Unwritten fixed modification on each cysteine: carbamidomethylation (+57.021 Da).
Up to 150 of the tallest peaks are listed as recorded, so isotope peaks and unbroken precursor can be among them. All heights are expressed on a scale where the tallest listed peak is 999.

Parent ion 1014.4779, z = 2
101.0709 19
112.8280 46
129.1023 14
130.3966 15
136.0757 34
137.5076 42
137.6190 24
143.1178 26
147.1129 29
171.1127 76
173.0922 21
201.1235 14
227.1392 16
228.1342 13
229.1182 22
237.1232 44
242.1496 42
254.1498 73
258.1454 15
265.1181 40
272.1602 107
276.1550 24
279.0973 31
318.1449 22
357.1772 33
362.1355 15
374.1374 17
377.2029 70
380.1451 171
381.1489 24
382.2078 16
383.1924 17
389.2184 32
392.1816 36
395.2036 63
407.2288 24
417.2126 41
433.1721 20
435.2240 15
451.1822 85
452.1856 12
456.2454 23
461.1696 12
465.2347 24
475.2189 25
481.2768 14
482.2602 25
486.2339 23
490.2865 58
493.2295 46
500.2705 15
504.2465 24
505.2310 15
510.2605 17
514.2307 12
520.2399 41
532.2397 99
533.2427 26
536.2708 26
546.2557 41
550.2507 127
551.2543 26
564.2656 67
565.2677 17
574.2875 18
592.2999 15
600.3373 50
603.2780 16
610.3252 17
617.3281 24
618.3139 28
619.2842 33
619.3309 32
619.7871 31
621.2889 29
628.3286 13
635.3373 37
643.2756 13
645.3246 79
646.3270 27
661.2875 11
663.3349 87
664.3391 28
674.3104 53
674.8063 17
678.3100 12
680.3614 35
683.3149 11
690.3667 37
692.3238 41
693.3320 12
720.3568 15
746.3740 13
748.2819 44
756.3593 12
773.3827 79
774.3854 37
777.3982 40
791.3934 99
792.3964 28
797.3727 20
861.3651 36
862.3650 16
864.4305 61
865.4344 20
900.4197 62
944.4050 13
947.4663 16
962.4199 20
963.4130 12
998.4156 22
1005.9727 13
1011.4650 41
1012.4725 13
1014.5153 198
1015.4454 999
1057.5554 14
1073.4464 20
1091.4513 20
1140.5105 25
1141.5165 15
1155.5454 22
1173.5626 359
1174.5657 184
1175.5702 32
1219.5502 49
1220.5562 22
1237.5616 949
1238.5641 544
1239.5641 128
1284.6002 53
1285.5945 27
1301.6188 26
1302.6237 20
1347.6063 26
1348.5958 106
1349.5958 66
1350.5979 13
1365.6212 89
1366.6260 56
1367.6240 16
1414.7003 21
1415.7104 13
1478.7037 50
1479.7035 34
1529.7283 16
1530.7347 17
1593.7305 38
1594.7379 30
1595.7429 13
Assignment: VATYDLQPEM[+15.9949]SSAELTEK (prob. 99%)
Mods: oxidation on M10
Observed mass: 2026.941 Da
Residues the ladder does not order: V1-A2
Annotation: {"101.0709": "Q immonium", "129.1023": "y1-H2O", "136.0757": "Y immonium", "143.1178": "a2", "147.1129": "y1", "171.1127": "b2", "173.0922": "int. AT", "201.1235": "int. DL-CO", "229.1182": "int. DL", "237.1232": "int. TY-CO", "242.1496": "int. LQ", "254.1498": "b3-H2O", "258.1454": "y2-H2O", "265.1181": "int. TY", "272.1602": "b3", "276.1550": "y2", "279.0973": "int. YD", "357.1772": "int. DLQ", "362.1355": "int. TYD-H2O", "374.1374": "int. PEM[+15.9949]", "377.2029": "y3", "380.1451": "int. TYD", "381.1489": "int. TYD+i", "392.1816": "int. YDL", "407.2288": "a4", "417.2126": "b4-H2O", "435.2240": "b4", "451.1822": "int. ATYD", "452.1856": "int. ATYD+i", "461.1696": "int. PEM[+15.9949]S", "490.2865": "y4", "493.2295": "int. TYDL", "520.2399": "int. YDLQ", "532.2397": "b5-H2O", "533.2427": "b5-H2O+i", "550.2507": "b5", "551.2543": "b5+i", "619.2842": "y11^2", "619.3309": "y5", "619.7871": "y11^2+i", "635.3373": "a6", "645.3246": "b6-H2O", "646.3270": "b6-H2O+i", "663.3349": "b6", "664.3391": "b6+i", "674.3104": "y12-H2O^2", "674.8063": "y12-H2O^2+i", "683.3149": "y12^2", "690.3667": "y6", "773.3827": "b7-H2O", "774.3854": "b7-H2O+i", "777.3982": "y7", "791.3934": "b7", "792.3964": "b7+i", "797.3727": "y14^2", "864.4305": "y8", "865.4344": "y8+i", "947.4663": "y9-CH4SO", "1005.9727": "precursor-NH3^2", "1011.4650": "y9", "1012.4725": "y9+i", "1140.5105": "y10", "1141.5165": "y10+i", "1173.5626": "y11-CH4SO", "1174.5657": "y11-CH4SO+i", "1175.5702": "y11-CH4SO+2i", "1219.5502": "y11-H2O", "1220.5562": "y11-H2O+i", "1237.5616": "y11", "1238.5641": "y11+i", "1239.5641": "y11+2i", "1301.6188": "y12-CH4SO", "1302.6237": "y12-CH4SO+i", "1347.6063": "y12-H2O", "1348.5958": "y12-NH3", "1349.5958": "y12-NH3+i", "1350.5979": "y12-NH3+2i", "1365.6212": "y12", "1366.6260": "y12+i", "1367.6240": "y12+2i", "1414.7003": "y13-CH4SO", "1415.7104": "y13-CH4SO+i", "1478.7037": "y13", "1479.7035": "y13+i", "1529.7283": "y14-CH4SO", "1530.7347": "y14-CH4SO+i", "1593.7305": "y14", "1594.7379": "y14+i", "1595.7429": "y14+2i"}

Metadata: Digestion was done with trypsin. Tandem mass spectra were obtained on Orbitrap Exploris 480 by means of HCD fragmentation.